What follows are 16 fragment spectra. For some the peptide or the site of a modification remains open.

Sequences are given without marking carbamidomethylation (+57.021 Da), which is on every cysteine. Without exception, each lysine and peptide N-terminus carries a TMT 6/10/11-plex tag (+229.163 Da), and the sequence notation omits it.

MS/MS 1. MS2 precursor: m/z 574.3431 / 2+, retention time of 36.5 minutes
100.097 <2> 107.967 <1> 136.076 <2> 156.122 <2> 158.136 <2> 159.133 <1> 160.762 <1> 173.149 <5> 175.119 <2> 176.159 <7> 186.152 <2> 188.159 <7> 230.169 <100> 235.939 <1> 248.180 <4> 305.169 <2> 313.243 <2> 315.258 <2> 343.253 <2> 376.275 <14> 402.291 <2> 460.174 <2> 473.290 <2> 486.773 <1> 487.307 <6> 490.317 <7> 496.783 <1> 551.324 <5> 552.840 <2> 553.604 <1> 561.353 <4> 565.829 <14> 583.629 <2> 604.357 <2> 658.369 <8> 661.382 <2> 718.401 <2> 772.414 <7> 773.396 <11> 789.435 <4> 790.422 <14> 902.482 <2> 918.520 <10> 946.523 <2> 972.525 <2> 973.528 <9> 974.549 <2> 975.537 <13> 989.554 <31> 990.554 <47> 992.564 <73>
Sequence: no reliable match

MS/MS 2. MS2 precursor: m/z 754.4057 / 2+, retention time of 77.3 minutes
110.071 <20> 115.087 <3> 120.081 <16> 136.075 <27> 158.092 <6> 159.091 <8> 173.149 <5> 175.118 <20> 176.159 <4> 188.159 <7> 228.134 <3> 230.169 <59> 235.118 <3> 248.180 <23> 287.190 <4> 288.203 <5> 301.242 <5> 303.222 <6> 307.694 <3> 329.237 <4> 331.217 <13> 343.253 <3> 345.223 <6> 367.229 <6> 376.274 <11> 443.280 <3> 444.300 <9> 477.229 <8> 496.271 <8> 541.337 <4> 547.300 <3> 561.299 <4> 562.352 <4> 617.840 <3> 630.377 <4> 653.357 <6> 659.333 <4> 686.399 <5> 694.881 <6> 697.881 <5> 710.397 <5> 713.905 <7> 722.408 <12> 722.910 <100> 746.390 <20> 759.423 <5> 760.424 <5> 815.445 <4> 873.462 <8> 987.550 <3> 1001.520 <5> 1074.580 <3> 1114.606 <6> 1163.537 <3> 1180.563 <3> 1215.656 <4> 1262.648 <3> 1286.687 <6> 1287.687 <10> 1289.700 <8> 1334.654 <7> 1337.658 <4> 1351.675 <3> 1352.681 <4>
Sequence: TLWENLSM[Oxidation]IR (confidence 0.85) / none of these (confidence 0.15)
PTMs: oxidation on M8 | Monoisotopic mass: 1506.8067 Da | Mass error: -6.6 ppm | Bond coverage: 7 of 9 | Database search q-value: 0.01
Peak annotations:
m/z 158.092: y1-NH3
m/z 159.091: immonium W
m/z 175.118: y1
m/z 230.169: cleaved tag
m/z 288.203: y2
m/z 303.222: a1
m/z 331.217: b1
m/z 444.300: b2
m/z 630.377: b3
m/z 722.408: parent-CH4SO++
m/z 759.423: b4
m/z 873.462: b5

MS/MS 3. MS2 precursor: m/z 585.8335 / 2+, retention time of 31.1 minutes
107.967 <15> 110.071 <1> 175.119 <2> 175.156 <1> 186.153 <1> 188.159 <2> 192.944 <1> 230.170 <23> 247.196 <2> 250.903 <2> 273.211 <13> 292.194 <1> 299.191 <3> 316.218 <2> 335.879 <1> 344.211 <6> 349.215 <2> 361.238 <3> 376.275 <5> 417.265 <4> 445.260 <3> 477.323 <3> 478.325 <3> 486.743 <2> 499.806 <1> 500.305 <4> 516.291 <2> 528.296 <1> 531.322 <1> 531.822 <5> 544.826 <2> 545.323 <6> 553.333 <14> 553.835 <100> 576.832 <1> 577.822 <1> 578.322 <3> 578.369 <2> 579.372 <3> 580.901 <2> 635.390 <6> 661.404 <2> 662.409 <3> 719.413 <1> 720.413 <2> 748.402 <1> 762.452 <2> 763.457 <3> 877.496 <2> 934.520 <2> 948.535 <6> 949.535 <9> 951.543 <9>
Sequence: unknown

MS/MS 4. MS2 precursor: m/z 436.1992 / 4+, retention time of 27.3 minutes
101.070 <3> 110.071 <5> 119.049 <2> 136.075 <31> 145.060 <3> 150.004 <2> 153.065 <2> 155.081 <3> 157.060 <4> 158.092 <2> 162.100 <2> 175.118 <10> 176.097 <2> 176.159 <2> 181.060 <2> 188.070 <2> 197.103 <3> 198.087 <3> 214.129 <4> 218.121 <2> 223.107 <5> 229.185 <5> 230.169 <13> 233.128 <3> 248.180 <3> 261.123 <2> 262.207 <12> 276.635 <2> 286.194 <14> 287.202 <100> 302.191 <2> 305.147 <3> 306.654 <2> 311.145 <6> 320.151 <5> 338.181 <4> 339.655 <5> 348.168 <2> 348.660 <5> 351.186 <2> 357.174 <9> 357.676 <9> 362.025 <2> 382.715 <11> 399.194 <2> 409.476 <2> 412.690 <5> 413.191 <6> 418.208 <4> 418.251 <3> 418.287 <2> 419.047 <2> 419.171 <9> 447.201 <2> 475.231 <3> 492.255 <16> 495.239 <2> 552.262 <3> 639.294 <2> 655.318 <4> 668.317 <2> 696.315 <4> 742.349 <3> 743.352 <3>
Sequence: unknown

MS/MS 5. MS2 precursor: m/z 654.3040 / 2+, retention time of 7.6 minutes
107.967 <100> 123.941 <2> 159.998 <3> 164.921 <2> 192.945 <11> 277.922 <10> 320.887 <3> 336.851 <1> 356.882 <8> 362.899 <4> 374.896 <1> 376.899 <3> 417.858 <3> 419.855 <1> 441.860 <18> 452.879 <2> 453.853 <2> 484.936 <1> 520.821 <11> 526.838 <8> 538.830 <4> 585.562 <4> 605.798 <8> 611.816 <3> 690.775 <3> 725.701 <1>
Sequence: not identified

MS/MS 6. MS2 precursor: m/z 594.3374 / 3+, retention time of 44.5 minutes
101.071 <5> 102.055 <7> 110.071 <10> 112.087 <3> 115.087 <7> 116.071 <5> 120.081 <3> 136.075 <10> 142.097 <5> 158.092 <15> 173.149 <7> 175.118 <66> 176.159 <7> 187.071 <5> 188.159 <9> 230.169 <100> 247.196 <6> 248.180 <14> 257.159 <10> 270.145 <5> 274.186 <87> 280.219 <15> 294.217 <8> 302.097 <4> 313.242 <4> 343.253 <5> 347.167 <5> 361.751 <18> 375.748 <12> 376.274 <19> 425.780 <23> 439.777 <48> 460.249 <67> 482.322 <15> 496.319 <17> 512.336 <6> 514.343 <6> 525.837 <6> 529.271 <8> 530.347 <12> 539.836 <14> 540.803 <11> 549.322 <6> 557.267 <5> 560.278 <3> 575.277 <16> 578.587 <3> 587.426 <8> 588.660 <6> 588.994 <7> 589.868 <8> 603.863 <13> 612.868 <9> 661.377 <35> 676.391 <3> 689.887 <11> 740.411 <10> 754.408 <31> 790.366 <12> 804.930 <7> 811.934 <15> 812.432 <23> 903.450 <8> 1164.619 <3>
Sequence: no confident match

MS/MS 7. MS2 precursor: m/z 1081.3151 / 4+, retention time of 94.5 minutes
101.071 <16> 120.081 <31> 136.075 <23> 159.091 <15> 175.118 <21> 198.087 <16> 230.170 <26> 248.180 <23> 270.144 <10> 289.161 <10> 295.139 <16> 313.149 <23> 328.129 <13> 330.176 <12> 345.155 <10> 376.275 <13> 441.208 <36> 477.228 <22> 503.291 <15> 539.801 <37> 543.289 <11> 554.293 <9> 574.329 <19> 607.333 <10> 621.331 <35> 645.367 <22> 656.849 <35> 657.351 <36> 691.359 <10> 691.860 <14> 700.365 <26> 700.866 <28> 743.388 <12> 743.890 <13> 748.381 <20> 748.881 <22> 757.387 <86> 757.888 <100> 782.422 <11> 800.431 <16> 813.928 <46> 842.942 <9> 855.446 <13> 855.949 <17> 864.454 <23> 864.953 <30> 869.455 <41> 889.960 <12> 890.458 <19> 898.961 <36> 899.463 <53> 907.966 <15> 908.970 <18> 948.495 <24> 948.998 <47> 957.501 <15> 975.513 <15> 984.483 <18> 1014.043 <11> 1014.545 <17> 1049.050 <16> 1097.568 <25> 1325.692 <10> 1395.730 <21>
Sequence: unassigned

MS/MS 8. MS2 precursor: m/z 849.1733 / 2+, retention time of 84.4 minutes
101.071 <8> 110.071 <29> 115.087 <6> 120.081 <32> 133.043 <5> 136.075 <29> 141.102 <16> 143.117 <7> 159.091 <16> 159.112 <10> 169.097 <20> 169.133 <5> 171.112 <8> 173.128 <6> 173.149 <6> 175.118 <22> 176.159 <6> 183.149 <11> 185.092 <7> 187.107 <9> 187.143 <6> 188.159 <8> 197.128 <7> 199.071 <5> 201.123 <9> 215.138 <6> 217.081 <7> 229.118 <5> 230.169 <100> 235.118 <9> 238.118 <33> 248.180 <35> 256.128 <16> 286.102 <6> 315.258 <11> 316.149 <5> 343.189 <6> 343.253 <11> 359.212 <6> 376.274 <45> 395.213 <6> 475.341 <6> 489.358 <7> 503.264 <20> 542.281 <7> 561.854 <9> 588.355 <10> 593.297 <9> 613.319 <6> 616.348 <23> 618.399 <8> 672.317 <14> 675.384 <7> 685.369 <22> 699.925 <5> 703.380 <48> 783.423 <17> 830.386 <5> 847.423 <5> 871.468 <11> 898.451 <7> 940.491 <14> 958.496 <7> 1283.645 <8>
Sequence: no confident match

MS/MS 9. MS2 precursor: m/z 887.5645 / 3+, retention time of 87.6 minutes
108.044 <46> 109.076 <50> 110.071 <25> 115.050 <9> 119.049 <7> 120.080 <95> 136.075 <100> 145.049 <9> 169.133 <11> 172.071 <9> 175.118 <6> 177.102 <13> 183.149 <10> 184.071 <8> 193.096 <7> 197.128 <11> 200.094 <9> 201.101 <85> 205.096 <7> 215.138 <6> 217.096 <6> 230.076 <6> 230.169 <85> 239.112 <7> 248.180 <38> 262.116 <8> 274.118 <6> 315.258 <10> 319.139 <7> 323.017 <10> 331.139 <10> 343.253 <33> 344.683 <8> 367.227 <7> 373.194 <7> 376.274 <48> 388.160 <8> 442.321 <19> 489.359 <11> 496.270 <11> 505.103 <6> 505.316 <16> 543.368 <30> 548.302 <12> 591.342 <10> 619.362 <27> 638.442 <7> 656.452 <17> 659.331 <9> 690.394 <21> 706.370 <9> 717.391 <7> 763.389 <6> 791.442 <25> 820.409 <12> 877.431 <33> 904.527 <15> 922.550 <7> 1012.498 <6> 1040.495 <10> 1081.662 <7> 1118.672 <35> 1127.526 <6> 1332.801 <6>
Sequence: not identified

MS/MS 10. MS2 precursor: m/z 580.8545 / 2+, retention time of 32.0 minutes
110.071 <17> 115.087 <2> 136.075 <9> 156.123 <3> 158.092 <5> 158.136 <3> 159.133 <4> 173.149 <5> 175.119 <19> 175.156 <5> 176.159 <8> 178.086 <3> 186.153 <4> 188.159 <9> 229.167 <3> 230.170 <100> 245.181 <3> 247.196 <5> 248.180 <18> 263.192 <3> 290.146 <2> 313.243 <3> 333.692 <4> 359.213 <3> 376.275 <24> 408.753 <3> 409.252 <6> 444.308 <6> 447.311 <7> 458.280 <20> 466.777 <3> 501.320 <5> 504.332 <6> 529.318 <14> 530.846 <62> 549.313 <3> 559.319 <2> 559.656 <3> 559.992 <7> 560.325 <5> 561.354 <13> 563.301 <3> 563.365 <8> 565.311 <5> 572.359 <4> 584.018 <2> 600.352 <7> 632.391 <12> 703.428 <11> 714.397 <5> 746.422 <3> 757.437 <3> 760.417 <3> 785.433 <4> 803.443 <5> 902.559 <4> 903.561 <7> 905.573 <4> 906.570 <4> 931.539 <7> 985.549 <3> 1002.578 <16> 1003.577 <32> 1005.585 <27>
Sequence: GLEQGAK (confidence 0.55) / none of these (confidence 0.45)
Peak annotations:
m/z 230.170: cleaved tag
m/z 376.275: y1
m/z 447.311: y2
m/z 501.320: a3
m/z 504.332: y3
m/z 529.318: b3
m/z 632.391: y4
m/z 714.397: b5
m/z 757.437: a6
m/z 785.433: b6

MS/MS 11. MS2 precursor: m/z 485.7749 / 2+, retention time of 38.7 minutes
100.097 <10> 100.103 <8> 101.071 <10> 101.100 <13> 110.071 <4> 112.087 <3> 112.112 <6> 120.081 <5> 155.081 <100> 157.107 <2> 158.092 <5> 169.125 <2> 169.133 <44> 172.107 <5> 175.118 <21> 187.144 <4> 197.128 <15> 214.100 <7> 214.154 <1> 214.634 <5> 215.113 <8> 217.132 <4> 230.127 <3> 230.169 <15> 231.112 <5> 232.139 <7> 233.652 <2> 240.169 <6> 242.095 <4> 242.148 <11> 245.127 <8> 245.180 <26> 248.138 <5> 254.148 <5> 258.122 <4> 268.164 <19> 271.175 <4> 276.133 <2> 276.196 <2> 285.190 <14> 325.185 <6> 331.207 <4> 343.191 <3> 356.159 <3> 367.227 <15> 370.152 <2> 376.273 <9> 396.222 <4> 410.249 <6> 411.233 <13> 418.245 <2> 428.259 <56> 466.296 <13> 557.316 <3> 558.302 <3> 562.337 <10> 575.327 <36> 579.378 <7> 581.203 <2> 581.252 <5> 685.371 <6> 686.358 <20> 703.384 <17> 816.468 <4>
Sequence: no confident match

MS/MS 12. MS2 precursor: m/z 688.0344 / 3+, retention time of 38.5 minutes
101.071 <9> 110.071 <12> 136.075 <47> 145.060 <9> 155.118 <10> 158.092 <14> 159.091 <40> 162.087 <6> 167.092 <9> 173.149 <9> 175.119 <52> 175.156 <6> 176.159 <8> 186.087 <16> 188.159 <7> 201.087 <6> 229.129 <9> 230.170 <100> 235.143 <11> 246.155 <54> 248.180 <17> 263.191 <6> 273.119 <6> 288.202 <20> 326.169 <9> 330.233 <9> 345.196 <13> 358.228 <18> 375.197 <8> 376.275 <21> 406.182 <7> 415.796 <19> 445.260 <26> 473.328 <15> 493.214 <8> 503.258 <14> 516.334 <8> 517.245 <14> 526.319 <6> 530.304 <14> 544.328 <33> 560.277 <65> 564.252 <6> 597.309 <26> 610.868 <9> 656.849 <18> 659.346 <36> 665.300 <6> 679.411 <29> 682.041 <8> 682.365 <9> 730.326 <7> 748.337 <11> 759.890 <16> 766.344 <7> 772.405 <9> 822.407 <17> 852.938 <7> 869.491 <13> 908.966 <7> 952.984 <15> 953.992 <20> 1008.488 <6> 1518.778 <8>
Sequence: QSVPLDACTKEEAR (confidence 0.90)
PTMs: only the fixed ones | Monoisotopic mass: 2061.0930 Da | Mass error: -5.7 ppm | Bond coverage: 7 of 13 | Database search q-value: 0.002
Peak annotations:
m/z 101.071: immonium Q
m/z 158.092: y1-NH3
m/z 175.119: y1
m/z 229.129: y2-NH3
m/z 230.170: cleaved tag
m/z 246.155: y2
m/z 326.169: internal PLD
m/z 330.233: a1
m/z 358.228: b1
m/z 375.197: y3
m/z 445.260: b2
m/z 516.334: a3
m/z 526.319: b3-H2O
m/z 544.328: b3
m/z 597.309: y8++
m/z 682.365: parent-NH3+++
m/z 759.890: y11++
m/z 852.938: y13++
m/z 869.491: b6
m/z 1518.778: y11

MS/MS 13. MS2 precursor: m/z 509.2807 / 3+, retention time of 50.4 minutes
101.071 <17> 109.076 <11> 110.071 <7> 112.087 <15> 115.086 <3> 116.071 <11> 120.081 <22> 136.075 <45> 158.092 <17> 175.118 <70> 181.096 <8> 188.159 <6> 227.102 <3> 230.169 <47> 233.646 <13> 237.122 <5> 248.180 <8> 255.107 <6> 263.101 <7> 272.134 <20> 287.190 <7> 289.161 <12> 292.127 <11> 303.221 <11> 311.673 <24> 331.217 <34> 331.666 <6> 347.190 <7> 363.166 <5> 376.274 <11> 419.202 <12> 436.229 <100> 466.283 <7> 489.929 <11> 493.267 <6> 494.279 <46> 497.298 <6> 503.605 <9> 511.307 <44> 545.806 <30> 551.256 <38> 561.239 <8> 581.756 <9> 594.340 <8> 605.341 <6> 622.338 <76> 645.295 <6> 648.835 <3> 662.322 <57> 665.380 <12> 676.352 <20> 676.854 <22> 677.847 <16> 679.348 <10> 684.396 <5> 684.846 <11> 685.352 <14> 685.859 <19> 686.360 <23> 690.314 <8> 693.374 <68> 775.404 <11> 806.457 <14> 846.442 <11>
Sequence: no confident match

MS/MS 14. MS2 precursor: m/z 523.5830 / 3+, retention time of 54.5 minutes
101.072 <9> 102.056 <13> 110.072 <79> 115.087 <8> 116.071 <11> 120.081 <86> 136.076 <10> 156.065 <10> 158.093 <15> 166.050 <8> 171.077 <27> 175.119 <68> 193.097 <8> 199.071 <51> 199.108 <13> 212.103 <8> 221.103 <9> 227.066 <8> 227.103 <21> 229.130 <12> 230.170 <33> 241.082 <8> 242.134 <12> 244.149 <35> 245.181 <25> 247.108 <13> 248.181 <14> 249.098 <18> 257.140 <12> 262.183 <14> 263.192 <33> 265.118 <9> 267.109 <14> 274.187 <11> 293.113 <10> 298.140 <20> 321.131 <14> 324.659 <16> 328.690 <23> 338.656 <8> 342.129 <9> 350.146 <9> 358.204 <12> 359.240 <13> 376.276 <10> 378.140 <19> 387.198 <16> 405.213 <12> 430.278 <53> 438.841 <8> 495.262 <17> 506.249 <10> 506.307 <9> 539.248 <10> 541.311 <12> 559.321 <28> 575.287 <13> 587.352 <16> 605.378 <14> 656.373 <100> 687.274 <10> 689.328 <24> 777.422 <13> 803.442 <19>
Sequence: none found

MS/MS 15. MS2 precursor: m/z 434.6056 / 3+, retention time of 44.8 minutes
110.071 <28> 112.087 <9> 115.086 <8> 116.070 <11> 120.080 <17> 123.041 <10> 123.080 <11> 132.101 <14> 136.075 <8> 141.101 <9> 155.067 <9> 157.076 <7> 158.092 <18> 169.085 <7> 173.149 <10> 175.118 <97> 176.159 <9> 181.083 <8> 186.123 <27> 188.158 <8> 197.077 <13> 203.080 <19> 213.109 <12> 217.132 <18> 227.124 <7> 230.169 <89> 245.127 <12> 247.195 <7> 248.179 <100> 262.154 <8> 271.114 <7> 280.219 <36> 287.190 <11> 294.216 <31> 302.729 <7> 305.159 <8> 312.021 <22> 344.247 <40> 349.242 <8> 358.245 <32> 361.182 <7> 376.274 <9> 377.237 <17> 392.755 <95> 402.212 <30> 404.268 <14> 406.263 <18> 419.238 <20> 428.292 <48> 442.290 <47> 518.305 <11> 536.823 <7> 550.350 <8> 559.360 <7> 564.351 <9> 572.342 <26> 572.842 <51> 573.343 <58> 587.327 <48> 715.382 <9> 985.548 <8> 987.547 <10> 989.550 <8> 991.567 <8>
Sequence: KQPAMLR (confidence 0.35) / none of these (confidence 0.65)
Peak annotations:
m/z 112.087: immonium R-NH3
m/z 158.092: y1-NH3
m/z 175.118: y1
m/z 230.169: cleaved tag
m/z 294.216: b1++
m/z 349.242: b2-H2O++
m/z 358.245: b2++
m/z 402.212: y3-NH3
m/z 419.238: y3
m/z 442.290: b4++
m/z 564.351: b6++
m/z 587.327: y5
m/z 715.382: y6

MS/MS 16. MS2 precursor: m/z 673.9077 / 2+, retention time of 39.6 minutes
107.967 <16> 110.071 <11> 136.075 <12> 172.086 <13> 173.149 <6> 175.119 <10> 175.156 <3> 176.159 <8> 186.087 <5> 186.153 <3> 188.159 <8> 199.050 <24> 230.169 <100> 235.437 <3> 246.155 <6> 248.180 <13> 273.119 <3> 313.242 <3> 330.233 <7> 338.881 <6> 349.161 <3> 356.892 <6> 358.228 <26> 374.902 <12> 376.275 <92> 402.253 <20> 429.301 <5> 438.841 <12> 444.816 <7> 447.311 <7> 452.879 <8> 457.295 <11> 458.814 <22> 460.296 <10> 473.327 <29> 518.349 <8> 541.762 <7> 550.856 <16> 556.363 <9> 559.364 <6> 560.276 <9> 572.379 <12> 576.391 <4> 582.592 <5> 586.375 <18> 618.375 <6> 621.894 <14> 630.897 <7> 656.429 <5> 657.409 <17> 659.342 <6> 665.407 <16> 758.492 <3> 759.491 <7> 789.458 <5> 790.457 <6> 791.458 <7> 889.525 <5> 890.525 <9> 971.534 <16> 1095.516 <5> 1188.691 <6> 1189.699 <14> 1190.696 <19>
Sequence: EVRQSAAK (confidence 0.55) / QVVSGQAAK as its M+1 isotope (confidence 0.15) / none of these (confidence 0.30)
Different peptides fit this precursor.
Peak annotations for the leading candidate:
m/z 230.169: cleaved tag
m/z 376.275: y1
m/z 429.301: y2-H2O
m/z 447.311: y2
m/z 518.349: y3
m/z 665.407: parent-NH3++
m/z 889.525: y6
m/z 971.534: b7

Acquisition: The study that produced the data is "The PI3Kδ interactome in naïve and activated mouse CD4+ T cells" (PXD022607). The sample was prepared from Mus musculus. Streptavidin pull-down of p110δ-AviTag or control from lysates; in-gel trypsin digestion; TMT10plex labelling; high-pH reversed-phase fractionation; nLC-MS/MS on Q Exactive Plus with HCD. Conditions of this sample: material: CD4+ T cell blasts; extract: streptavidin affinity purification; mixed: p110δ-AviTag vs control pull-down, unstimulated vs TCR-stimulated. Digestion of the proteins employed trypsin. The measurements used Q Exactive Plus as the mass spectrometer and HCD for fragmentation.